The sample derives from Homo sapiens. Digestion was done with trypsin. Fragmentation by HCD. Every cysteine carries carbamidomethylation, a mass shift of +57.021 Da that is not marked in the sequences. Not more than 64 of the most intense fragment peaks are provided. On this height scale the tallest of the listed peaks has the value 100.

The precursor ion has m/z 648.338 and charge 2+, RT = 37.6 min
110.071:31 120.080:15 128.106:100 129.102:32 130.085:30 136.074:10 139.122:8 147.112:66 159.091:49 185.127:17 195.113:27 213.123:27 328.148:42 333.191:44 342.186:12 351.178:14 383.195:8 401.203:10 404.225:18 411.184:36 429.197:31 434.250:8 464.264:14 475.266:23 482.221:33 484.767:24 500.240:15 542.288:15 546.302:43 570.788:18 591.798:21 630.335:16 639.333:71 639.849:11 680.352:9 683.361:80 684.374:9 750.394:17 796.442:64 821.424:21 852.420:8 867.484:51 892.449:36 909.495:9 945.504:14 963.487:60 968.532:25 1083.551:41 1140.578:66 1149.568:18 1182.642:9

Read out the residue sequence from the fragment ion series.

Converting the precursor at m/z 648.338 (2+) to neutral mass gives 1294.661 Da.

Reading from the C-terminal end, the y series starts at water plus a proton (19.018):
y1 147.112: +128.094 = K
y2 333.191: +186.079 = W
y3 404.225: +71.034 = A
y4 475.266: +71.041 = A
y5 546.302: +71.036 = A
y6 683.361: +137.059 = H
y7 796.442: +113.081 = L/I
y8 867.484: +71.042 = A
y9 968.532: +101.048 = T
y10 1083.551: +115.019 = D
y11 1140.578: +57.027 = G
Final y -> MH+: 155.09 = L/I with the terminal +42.01

b series, read from the N-terminus, starting from a proton (1.007):
b 213.123: +212.116 = a gap, not read here
b 328.148: +115.025 = D
b 429.197: +101.049 = T
b 500.240: +71.043 = A
b 821.424: +321.184 = a gap, not read here
b 892.449: +71.025 = A
b 963.487: +71.038 = A
b 1149.568: +186.081 = W
From the last b ion to the whole peptide (MH+ - H2O): 128.09 = K

Peptide match (ac)-LGDTALHAAAWK; calc. mass 1294.667 Da. The ladders do not distinguish L from I.

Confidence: secure
Peak labels:
- 110.071: immonium H
- 128.106: a1
- 129.102: y1-H2O
- 130.085: y1-NH3
- 147.112: y1
- 159.091: immonium W
- 185.127: a2
- 195.113: b2-H2O
- 213.123: b2
- 328.148: b3
- 333.191: y2
- 342.186: y6^2
- 351.178: int HAAA
- 401.203: a4
- 404.225: y3
- 411.184: b4-H2O
- 429.197: b4
- 434.250: y8^2
- 475.266: y4
- 482.221: b5-H2O
- 484.767: y9^2
- 500.240: b5
- 542.288: y10^2
- 546.302: y5
- 570.788: y11^2
- 639.333: prec-H2O^2
- 683.361: y6
- 796.442: y7
- 821.424: b8
- 867.484: y8
- 892.449: b9
- 963.487: b10
- 968.532: y9
- 1083.551: y10
- 1140.578: y11
- 1149.568: b11